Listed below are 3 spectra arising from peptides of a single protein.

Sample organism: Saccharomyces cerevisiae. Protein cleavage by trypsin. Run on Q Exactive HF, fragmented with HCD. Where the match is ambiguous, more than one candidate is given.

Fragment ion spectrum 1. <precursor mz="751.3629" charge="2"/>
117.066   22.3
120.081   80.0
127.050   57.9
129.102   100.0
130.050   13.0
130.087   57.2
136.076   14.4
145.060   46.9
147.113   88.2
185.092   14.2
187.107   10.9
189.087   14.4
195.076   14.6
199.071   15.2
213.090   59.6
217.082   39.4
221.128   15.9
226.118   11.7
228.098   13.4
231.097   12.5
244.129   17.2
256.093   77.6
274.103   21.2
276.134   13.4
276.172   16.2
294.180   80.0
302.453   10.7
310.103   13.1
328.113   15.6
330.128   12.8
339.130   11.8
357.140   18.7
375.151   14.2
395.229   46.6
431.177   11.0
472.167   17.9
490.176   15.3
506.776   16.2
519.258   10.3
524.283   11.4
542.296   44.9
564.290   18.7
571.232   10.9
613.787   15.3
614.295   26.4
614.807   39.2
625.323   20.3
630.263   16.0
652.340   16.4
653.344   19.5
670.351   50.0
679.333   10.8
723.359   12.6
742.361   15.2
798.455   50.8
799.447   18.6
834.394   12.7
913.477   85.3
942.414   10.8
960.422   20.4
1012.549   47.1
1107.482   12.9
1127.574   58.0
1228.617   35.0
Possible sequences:
1. GSETDVDKQFTFK, 0.99
Peak identities:
117.066   22.3 (a2)
120.081   80.0 (Imm-F)
127.050   57.9 (b2-H2O)
129.102   100.0 (y1-H2O)
130.050   13.0 (unassigned)
130.087   57.2 (y1-NH3)
136.076   14.4 (unassigned)
145.060   46.9 (b2)
147.113   88.2 (y1)
185.092   14.2 (unassigned)
187.107   10.9 (unassigned)
189.087   14.4 (internal-SE-CO)
195.076   14.6 (unassigned)
199.071   15.2 (internal-SE-H2O)
213.090   59.6 (unassigned)
217.082   39.4 (internal-SE)
221.128   15.9 (unassigned)
226.118   11.7 (unassigned)
228.098   13.4 (unassigned)
231.097   12.5 (internal-ET)
244.129   17.2 (internal-DK)
256.093   77.6 (b3-H2O)
274.103   21.2 (b3)
276.134   13.4 (internal-QF)
276.172   16.2 (y2-H2O)
294.180   80.0 (y2)
302.453   10.7 (unassigned)
310.103   13.1 (unassigned)
328.113   15.6 (unassigned)
330.128   12.8 (internal-DVD)
339.130   11.8 (unassigned)
357.140   18.7 (b4-H2O)
375.151   14.2 (b4)
395.229   46.6 (y3)
431.177   11.0 (internal-TDVD)
472.167   17.9 (b5-H2O)
490.176   15.3 (b5)
506.776   16.2 (y8²⁺)
519.258   10.3 (internal-DKQF)
524.283   11.4 (y4-H2O)
542.296   44.9 (y4)
564.290   18.7 (y9²⁺)
571.232   10.9 (b6-H2O)
613.787   15.3 (unassigned)
614.295   26.4 (unassigned)
614.807   39.2 (y10²⁺)
625.323   20.3 (unassigned)
630.263   16.0 (unassigned)
652.340   16.4 (y5-H2O)
653.344   19.5 (unassigned)
670.351   50.0 (y5)
679.333   10.8 (y11²⁺)
723.359   12.6 (unassigned)
742.361   15.2 (p-H2O²⁺)
798.455   50.8 (y6)
799.447   18.6 (unassigned)
834.394   12.7 (unassigned)
913.477   85.3 (y7)
942.414   10.8 (b9-H2O)
960.422   20.4 (b9)
1012.549   47.1 (y8)
1107.482   12.9 (b10)
1127.574   58.0 (y9)
1228.617   35.0 (y10)

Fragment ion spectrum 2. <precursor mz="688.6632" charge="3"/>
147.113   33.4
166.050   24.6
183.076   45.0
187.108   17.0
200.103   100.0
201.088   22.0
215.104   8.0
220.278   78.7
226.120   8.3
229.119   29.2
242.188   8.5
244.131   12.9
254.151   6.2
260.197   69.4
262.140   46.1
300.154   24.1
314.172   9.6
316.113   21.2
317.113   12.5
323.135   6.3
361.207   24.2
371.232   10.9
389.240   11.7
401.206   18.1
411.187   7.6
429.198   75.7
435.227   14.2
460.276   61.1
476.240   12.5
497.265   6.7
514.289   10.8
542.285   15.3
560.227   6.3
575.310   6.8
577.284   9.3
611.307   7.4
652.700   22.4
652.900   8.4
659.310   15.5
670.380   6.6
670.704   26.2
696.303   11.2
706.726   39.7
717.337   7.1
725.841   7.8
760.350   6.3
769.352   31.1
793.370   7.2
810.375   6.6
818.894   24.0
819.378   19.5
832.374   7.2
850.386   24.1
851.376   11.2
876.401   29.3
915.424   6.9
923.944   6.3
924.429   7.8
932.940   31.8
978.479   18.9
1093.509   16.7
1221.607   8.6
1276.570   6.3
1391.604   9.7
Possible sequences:
1. AQLDVSNDKDKGSETDVDK, 0.99
Peak identities:
147.113   33.4 (y1)
166.050   24.6 (unassigned)
183.076   45.0 (b2-NH3)
187.108   17.0 (internal-VS)
200.103   100.0 (b2)
201.088   22.0 (unassigned)
215.104   8.0 (internal-DV)
220.278   78.7 (unassigned)
226.120   8.3 (unassigned)
229.119   29.2 (internal-LD)
242.188   8.5 (unassigned)
244.131   12.9 (y2-H2O)
254.151   6.2 (unassigned)
260.197   69.4 (unassigned)
262.140   46.1 (y2)
300.154   24.1 (unassigned)
314.172   9.6 (unassigned)
316.113   21.2 (unassigned)
317.113   12.5 (internal-SND)
323.135   6.3 (unassigned)
361.207   24.2 (y3)
371.232   10.9 (unassigned)
389.240   11.7 (unassigned)
401.206   18.1 (unassigned)
411.187   7.6 (b4-NH3)
429.198   75.7 (unassigned)
435.227   14.2 (unassigned)
460.276   61.1 (unassigned)
476.240   12.5 (y4)
497.265   6.7 (unassigned)
514.289   10.8 (unassigned)
542.285   15.3 (unassigned)
560.227   6.3 (unassigned)
575.310   6.8 (unassigned)
577.284   9.3 (y5)
611.307   7.4 (y11²⁺)
652.700   22.4 (unassigned)
652.900   8.4 (unassigned)
659.310   15.5 (unassigned)
670.380   6.6 (unassigned)
670.704   26.2 (unassigned)
696.303   11.2 (unassigned)
706.726   39.7 (unassigned)
717.337   7.1 (y13-NH3²⁺)
725.841   7.8 (y13²⁺)
760.350   6.3 (y14-H2O²⁺)
769.352   31.1 (y14²⁺)
793.370   7.2 (y7)
810.375   6.6 (y15-NH3²⁺)
818.894   24.0 (y15²⁺)
819.378   19.5 (unassigned)
832.374   7.2 (y8-H2O)
850.386   24.1 (y8)
851.376   11.2 (unassigned)
876.401   29.3 (y16²⁺)
915.424   6.9 (unassigned)
923.944   6.3 (y17-H2O²⁺)
924.429   7.8 (y17-NH3²⁺)
932.940   31.8 (y17²⁺)
978.479   18.9 (y9)
1093.509   16.7 (y10)
1221.607   8.6 (y11)
1276.570   6.3 (unassigned)
1391.604   9.7 (unassigned)

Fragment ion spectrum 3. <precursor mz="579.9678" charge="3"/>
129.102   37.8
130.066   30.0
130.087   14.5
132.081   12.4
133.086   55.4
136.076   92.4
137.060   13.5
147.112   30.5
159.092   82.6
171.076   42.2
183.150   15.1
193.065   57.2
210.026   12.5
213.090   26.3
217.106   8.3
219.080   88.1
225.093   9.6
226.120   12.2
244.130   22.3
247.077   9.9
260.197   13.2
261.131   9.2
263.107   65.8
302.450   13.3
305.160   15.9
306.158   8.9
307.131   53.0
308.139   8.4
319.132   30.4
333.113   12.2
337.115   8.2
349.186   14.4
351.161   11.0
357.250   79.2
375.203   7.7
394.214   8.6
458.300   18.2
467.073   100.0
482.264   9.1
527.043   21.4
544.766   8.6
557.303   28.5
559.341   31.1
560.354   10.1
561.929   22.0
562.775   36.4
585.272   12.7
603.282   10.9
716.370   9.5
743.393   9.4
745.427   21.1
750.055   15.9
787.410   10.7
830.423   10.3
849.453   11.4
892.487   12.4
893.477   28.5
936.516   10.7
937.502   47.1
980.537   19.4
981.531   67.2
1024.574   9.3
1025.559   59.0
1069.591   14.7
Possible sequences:
1. DMDKILNYWTTPLK, 0.99
Peak identities:
129.102   37.8 (y1-H2O)
130.066   30.0 (unassigned)
130.087   14.5 (y1-NH3)
132.081   12.4 (unassigned)
133.086   55.4 (unassigned)
136.076   92.4 (Imm-Y)
137.060   13.5 (unassigned)
147.112   30.5 (y1)
159.092   82.6 (Imm-W)
171.076   42.2 (unassigned)
183.150   15.1 (unassigned)
193.065   57.2 (unassigned)
210.026   12.5 (unassigned)
213.090   26.3 (unassigned)
217.106   8.3 (unassigned)
219.080   88.1 (a2)
225.093   9.6 (unassigned)
226.120   12.2 (unassigned)
244.130   22.3 (unassigned)
247.077   9.9 (b2)
260.197   13.2 (y2)
261.131   9.2 (unassigned)
263.107   65.8 (unassigned)
302.450   13.3 (unassigned)
305.160   15.9 (unassigned)
306.158   8.9 (unassigned)
307.131   53.0 (unassigned)
308.139   8.4 (unassigned)
319.132   30.4 (unassigned)
333.113   12.2 (unassigned)
337.115   8.2 (unassigned)
349.186   14.4 (unassigned)
351.161   11.0 (unassigned)
357.250   79.2 (y3)
375.203   7.7 (unassigned)
394.214   8.6 (unassigned)
458.300   18.2 (y4)
467.073   100.0 (unassigned)
482.264   9.1 (unassigned)
527.043   21.4 (unassigned)
544.766   8.6 (unassigned)
557.303   28.5 (unassigned)
559.341   31.1 (y5)
560.354   10.1 (unassigned)
561.929   22.0 (unassigned)
562.775   36.4 (unassigned)
585.272   12.7 (b5-H2O)
603.282   10.9 (b5)
716.370   9.5 (b6)
743.393   9.4 (unassigned)
745.427   21.1 (y6)
750.055   15.9 (unassigned)
787.410   10.7 (unassigned)
830.423   10.3 (b7)
849.453   11.4 (unassigned)
892.487   12.4 (unassigned)
893.477   28.5 (unassigned)
936.516   10.7 (unassigned)
937.502   47.1 (unassigned)
980.537   19.4 (unassigned)
981.531   67.2 (unassigned)
1024.574   9.3 (unassigned)
1025.559   59.0 (unassigned)
1069.591   14.7 (unassigned)

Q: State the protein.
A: Protein PSP2 (PSP2, P50109).

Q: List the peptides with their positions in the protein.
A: DMDKILNYWTTPLK (180-193), AQLDVSNDKDKGSETDVDK (371-389), GSETDVDKQFTFK (382-394).

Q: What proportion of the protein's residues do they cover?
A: 38 of 593 residues covered (6%).